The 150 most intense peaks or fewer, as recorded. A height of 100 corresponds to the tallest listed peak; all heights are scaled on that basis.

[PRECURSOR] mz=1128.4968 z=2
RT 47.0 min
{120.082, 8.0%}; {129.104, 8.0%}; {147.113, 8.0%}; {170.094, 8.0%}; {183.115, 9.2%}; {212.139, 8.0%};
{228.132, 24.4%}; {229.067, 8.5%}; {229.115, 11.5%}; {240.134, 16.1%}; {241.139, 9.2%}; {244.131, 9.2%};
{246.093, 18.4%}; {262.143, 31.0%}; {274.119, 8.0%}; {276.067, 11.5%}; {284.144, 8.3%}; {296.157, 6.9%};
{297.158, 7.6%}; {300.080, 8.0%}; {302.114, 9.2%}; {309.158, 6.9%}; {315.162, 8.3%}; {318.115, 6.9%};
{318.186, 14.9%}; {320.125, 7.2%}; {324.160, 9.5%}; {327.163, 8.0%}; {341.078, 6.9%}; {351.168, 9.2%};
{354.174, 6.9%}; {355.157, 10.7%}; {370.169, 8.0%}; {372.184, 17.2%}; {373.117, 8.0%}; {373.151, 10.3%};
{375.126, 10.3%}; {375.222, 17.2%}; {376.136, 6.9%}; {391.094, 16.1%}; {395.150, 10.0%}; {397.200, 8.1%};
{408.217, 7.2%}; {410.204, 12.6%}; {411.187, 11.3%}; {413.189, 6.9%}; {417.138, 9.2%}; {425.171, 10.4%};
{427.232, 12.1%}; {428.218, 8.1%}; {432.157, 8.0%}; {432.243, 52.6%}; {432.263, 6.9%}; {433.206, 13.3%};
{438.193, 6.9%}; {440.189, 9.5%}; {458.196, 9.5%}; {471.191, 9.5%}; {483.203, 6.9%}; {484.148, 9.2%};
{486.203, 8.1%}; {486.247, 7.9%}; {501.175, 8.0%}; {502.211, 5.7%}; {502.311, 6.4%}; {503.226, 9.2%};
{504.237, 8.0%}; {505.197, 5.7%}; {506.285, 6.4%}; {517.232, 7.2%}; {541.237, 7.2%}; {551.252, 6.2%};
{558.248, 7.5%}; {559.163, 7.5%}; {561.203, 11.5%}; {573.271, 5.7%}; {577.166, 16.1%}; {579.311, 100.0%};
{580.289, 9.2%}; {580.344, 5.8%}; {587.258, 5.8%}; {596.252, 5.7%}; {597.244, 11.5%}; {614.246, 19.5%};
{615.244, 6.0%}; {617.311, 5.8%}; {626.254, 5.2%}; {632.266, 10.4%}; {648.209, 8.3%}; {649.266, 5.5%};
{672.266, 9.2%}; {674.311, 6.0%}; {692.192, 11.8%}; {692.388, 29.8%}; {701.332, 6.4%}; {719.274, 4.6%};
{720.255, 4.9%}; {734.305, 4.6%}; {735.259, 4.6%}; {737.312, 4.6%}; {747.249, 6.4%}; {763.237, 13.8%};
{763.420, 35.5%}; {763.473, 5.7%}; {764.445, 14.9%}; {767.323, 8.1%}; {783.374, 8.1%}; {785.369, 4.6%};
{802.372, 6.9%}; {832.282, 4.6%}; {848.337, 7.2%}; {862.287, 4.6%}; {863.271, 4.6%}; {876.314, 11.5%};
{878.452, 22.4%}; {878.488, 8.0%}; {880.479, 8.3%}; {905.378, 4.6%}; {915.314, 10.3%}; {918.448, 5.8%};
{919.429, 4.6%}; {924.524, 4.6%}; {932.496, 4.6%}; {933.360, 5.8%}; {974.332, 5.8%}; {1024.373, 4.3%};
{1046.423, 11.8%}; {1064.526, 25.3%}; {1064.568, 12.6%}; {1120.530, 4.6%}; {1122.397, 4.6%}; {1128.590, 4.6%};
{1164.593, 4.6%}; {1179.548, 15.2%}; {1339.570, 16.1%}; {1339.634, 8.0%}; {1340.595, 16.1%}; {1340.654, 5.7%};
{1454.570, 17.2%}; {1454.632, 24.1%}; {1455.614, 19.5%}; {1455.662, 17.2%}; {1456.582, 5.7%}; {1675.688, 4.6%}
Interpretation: GSINMEGLDC(cam)DWDAIFGLDK
Estimated confidence: 0.99
Modified residues: carbamidomethylation on C10
Chemical formula: C97H146N24O34S2
Calculated monoisotopic mass: 2254.9875 Da
Explained intensity: 38%
Bonds covered: 15 of 19
Protein: phosphoenolpyruvate carboxykinase (GTP) (TASK_LOCUS1820, A0A0R3VWM5)
Location: 569-588
Peak labels: 147.113 (y1) | 262.143 (y2) | 375.222 (y3) | 432.243 (y4) | 579.311 (y5) | 692.388 (y6) | 763.420 (y7) | 878.452 (y8) | 1064.526 (y9) | 1179.548 (y10) | 1339.570 (y11) | 1454.632 (y12) | 372.184 (b4) | 503.226 (b5) | 632.266 (b6) | 802.372 (b8) | 244.131 (y2-H2O) | 240.134 (b3-H2O) | 354.174 (b4-H2O) | 355.157 (b4-NH3) | 486.203 (b5-NH3) | 614.246 (b6-H2O) | 672.266 (b7-NH3) | 315.162 (SIN internal) | 373.151 (WDA internal) | 417.138 (DWD internal) | 433.206 (FGLD internal) | 577.166 (DC(cam)DW internal) | 120.082 (immonium F) | 615.244 (b6-H2O isotope)

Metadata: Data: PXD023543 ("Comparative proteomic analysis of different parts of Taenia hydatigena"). Source species: Taenia hydatigena. Protease: trypsin. The mass spectrometer was TripleTOF 5600.